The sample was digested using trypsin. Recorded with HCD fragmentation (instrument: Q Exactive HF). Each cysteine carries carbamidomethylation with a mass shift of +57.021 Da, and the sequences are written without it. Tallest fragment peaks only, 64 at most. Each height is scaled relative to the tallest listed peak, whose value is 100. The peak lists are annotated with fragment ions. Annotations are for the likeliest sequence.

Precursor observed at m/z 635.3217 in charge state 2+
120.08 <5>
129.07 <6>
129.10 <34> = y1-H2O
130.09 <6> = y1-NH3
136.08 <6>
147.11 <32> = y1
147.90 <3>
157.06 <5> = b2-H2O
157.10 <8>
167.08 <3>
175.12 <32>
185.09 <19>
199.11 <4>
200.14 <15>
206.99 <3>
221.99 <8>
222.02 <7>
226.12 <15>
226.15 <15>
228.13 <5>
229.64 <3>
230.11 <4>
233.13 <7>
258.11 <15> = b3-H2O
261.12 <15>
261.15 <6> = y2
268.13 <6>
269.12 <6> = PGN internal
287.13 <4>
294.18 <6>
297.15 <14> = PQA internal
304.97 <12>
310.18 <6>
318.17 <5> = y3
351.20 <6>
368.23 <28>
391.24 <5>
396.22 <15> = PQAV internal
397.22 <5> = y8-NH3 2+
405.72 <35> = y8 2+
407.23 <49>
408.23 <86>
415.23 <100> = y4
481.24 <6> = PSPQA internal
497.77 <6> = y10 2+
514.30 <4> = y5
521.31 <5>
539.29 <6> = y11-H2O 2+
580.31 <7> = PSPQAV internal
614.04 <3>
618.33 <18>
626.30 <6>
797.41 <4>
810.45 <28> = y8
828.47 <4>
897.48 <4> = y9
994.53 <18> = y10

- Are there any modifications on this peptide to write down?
  Modifications to report: none.

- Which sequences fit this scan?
  1) SSTPSPQAVPGNK - 0.99

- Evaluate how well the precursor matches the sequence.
  -5.7 ppm, based on a calculated m/z of 635.3253.

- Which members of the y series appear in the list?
  y1, y2, y3, y4, y5, y8, y9 and y10.